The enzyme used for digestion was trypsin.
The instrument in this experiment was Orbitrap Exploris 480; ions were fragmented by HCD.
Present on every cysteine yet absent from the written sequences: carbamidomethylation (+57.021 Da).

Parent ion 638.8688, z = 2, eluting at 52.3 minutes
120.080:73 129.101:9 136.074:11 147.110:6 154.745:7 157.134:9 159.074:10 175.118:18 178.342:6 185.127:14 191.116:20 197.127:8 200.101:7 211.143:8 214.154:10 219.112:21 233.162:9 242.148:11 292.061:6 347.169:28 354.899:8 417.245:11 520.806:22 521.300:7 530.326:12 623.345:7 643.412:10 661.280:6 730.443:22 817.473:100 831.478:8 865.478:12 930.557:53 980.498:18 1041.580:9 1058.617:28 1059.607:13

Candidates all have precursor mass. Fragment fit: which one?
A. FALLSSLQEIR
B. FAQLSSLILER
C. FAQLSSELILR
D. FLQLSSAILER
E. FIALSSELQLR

Answer: B (FAQLSSLILER). Counting the matched b and y ions gives 4 for A, 10 for B, 8 for C, 3 for D and 1 for E.

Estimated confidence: 99%
Identified fragments: immonium F 120.080, y1 175.118, a2 191.116, int AQ 200.101, int QL-CO 214.154, b2 219.112, int QL 242.148, b3 347.169, y3 417.245, y9-H2O²⁺ 520.806, y9-NH3²⁺ 521.300, y4 530.326, y5 643.412, y6 730.443, y7 817.473, y8 930.557, y9-NH3 1041.580, y9 1058.617